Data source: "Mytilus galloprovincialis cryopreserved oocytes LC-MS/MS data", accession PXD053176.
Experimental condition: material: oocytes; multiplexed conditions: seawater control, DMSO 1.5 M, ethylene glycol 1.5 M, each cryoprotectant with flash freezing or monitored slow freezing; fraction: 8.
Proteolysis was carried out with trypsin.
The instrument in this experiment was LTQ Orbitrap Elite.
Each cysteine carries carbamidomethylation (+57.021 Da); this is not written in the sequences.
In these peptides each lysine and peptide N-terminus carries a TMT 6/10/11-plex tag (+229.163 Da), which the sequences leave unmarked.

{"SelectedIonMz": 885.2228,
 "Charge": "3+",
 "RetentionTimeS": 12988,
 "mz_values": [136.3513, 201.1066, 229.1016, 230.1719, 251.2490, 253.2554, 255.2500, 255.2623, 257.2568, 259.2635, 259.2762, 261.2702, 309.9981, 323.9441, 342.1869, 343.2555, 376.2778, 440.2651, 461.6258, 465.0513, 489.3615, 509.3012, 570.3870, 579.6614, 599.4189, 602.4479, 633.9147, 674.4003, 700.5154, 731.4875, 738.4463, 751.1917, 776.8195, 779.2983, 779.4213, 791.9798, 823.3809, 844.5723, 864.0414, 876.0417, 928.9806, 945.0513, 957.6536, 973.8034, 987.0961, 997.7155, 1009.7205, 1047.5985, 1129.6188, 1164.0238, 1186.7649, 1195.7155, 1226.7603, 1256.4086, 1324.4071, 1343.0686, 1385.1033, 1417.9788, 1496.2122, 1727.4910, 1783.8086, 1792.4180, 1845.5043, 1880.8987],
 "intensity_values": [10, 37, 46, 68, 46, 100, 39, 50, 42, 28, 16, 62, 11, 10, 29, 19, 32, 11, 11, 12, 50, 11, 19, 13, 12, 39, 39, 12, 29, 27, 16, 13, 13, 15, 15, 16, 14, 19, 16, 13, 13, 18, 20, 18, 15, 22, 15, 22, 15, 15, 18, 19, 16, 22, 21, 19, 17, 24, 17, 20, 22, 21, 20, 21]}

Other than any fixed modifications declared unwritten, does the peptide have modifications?
No reportable modification.

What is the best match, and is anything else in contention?
LKPIVEQAMPMLIELLK
ID confidence: 99%
Alternative assignments: n/a

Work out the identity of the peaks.
230.17	cleaved tag
489.36	y2
602.45	y3
633.91	b7 2+
376.28	y1
700.52	b2
731.49	y4
957.65	y6
844.57	y5
343.26	b1
1009.72	b5